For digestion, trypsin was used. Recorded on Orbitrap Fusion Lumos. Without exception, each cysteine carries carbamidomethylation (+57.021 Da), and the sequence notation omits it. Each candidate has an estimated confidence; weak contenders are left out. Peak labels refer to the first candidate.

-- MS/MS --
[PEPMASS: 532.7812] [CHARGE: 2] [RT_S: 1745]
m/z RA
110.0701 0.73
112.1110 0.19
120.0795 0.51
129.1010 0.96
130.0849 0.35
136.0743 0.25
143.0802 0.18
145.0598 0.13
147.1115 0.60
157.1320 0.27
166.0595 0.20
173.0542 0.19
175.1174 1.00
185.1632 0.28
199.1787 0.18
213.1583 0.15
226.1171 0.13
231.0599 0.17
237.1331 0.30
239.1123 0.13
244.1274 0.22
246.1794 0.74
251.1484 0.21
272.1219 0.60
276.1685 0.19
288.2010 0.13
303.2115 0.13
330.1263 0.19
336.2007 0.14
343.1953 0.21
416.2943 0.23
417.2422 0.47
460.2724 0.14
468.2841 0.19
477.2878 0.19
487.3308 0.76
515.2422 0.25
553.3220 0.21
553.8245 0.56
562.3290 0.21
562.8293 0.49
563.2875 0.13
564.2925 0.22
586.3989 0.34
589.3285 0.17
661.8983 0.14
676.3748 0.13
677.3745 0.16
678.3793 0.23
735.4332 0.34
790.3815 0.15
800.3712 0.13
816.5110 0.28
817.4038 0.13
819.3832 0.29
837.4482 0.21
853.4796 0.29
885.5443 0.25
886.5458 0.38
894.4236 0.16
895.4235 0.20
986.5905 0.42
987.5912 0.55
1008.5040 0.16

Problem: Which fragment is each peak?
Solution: {"147.1115": "y1", "246.1794": "y2", "460.2724": "y4", "735.4332": "y6", "231.0599": "b2", "330.1263": "b3", "819.3832": "b7", "129.1010": "y1-H2O", "130.0849": "y1-NH3", "343.1953": "y3-H2O", "120.0795": "immonium F"}

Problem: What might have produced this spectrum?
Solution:
1) DDVFKVDVK 98%
Probably mixed in: DGVVVHTGELVALKR, 3+, precursor 531.64. Ions: b2 173.0542, y1 175.1174, b3 272.1219, y2 303.2115, y3 416.2943, y4 487.3308, y5 586.3989, y8 885.5443, b9 894.4236, y9 986.5905